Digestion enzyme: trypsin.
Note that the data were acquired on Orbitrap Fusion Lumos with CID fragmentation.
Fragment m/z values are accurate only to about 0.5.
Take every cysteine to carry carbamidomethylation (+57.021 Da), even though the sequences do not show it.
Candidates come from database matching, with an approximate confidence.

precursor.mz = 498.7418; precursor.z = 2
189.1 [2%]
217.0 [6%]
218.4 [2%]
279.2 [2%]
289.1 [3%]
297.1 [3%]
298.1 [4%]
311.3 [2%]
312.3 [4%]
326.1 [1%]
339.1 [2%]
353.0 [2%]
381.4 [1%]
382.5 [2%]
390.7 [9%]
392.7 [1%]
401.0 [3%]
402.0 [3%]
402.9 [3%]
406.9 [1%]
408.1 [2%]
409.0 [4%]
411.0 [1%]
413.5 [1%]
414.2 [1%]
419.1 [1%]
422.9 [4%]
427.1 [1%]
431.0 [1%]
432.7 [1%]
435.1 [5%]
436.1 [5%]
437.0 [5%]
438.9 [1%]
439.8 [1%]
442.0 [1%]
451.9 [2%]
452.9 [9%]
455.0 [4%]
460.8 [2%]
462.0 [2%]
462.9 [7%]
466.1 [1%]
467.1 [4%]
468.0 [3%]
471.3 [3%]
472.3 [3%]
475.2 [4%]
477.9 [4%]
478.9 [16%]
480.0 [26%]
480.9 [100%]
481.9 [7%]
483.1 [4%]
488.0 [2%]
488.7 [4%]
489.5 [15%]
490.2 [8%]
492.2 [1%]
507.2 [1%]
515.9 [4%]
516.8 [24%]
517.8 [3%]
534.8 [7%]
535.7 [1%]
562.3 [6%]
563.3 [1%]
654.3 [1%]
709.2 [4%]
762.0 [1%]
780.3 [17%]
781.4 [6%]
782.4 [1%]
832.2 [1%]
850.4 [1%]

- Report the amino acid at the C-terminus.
  Lysine, K.

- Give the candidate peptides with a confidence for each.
  - SEAM[Oxidation]SSVAAK (fairly high)

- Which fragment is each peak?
  b2 = 217.0; y3 = 289.1; y8++ = 390.7; b4 = 435.1; y5 = 475.2; parent-H2O++ = 489.5; y6 = 562.3; y6 13C = 563.3; y8 = 780.3; y8 13C = 781.4

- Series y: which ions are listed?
  y3, y5, y6 and y8.

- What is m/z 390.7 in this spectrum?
  m/z 390.7 is assigned as y8++, that is, the last 8 residues (AMSSVAAK), charge 2+.

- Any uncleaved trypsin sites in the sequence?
  Zero.